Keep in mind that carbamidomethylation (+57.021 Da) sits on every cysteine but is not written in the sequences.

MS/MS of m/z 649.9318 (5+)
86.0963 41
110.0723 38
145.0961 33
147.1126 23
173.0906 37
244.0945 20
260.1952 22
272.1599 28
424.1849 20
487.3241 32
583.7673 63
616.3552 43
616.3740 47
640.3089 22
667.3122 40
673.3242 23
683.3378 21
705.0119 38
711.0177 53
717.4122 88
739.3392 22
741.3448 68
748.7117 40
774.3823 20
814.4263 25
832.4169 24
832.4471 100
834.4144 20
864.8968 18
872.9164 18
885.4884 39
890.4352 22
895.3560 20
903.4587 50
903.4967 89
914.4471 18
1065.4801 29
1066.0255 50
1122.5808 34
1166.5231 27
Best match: TAVIDHHNYDISDLGQHTLIVADTENLLK
Match confidence: 99%
Could also be: none in contention
Modifications: none
Chemical formula: C142H225N39O48
Precursor mass error: -4.2 ppm
Matched intensity: 63%
Labelled peaks:
86.0963 → immonium L/I
110.0723 → immonium H
145.0961 → a2
147.1126 → y1
173.0906 → b2
244.0945 → EN internal
260.1952 → y2
272.1599 → b3
487.3241 → y4
583.7673 → b10++
616.3740 → y5
640.3089 → b11++
673.3242 → b18+++
711.0177 → b19+++
717.4122 → y6
741.3448 → b13++
748.7117 → b20+++
774.3823 → b7
814.4263 → y7-H2O
832.4471 → y7
890.4352 → b16++
1066.0255 → b19++
1166.5231 → b10

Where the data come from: Sample organism: Homo sapiens. Recorded for this sample: strain: induced pluripotent stem cell line 606A1, passage 46; material: cell lysate. The proteins had been digested by trypsin. Instrument of acquisition: TripleTOF 5600.